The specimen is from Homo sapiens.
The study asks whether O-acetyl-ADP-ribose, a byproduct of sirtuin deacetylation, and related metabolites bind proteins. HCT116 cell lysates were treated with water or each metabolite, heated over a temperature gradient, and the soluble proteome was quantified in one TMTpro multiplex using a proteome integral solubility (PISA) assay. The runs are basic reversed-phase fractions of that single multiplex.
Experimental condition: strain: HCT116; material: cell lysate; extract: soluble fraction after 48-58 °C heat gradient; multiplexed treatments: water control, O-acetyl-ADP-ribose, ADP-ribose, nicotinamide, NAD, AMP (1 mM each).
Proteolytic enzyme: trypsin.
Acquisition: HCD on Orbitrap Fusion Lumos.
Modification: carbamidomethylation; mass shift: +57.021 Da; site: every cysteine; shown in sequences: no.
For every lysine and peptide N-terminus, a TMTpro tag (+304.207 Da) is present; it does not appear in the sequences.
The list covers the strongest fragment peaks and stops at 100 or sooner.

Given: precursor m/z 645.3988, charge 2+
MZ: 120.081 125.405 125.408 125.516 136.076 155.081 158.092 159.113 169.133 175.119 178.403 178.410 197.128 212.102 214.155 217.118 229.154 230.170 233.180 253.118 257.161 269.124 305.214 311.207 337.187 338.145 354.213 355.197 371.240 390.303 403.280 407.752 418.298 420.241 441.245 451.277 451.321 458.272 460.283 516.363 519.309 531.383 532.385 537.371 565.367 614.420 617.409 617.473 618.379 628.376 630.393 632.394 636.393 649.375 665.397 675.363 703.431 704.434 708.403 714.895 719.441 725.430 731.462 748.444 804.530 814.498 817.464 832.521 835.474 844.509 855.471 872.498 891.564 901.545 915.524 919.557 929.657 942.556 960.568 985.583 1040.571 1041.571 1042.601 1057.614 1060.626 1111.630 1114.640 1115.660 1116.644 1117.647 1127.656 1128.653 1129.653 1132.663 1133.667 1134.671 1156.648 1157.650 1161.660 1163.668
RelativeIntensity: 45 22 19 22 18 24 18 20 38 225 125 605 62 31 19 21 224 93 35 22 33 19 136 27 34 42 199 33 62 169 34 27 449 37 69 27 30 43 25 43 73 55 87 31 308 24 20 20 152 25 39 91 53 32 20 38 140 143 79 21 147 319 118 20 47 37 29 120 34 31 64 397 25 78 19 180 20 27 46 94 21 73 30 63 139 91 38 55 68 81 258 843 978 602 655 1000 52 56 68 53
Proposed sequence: IFPGLSPVR
Confidence: 99%
Theoretical neutral mass: 1288.7828 Da
Protein: F-actin-uncapping protein LRRC16A (CARMIL1, Q5VZK9)
Location: 117-125
Organism: Homo sapiens
Measured neutral mass: 1288.783 Da
Fragment assignments:
b1	418.298
y8	872.498
y7	725.430
b2	565.367
y1	175.119
y3-17	354.213
b6	919.557
a1	390.303
b4	719.441
cleaved tag	305.214
b5	832.521
y7-17	708.403
b6-18	901.545
y4-17	441.245
y8-17	855.471
y3	371.240
precursor-18^2+	636.393
a5	804.530
F immonium	120.081
y4	458.272
internal-PGLS	355.197
y2-17	257.161
a2	537.371
y6	628.376
a6	891.564
y1-17	158.092